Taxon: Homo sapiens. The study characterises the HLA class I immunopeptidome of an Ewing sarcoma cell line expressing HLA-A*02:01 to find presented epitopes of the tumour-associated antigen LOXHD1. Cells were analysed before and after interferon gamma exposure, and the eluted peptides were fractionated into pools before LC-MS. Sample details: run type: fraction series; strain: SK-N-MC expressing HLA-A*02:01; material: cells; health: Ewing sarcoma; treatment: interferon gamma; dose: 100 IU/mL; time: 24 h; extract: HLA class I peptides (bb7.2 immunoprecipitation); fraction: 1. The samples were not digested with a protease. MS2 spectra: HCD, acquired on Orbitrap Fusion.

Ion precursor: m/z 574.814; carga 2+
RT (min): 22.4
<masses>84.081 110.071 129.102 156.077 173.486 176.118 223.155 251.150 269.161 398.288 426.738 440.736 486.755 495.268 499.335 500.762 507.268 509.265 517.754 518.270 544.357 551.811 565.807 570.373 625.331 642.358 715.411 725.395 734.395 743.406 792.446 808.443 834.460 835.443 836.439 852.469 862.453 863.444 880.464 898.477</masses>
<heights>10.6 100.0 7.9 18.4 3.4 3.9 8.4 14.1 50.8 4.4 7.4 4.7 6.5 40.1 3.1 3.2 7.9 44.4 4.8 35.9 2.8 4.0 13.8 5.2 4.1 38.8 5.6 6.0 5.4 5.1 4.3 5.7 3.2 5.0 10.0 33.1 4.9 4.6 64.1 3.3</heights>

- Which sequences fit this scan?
  KLREDTHHL
ID confidence: very high, 99%

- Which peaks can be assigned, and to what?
  269.161 y2, 507.268 y4, 398.288 b3, 642.358 b5, 743.406 b6, 880.464 b7, 440.736 b7++, 509.265 b8++, 251.150 y2-H2O, 625.331 b5-NH3, 725.395 b6-H2O, 862.453 b7-H2O, 863.444 b7-NH3, 715.411 a6, 852.469 a7, 565.807 p-H2O++, 84.081 imm K-NH3, 110.071 imm H

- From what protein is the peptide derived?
  Hydroxymethylglutaryl-CoA synthase, cytoplasmic (HMGCS1, Q01581), residues 428 to 436.

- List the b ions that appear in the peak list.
  b3, b5, b6, b7 and b8.

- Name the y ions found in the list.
  y2 and y4.

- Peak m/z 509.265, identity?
  The signal at m/z 509.265 is annotated b8++: the first 8 residues (KLREDTHH), charge 2+.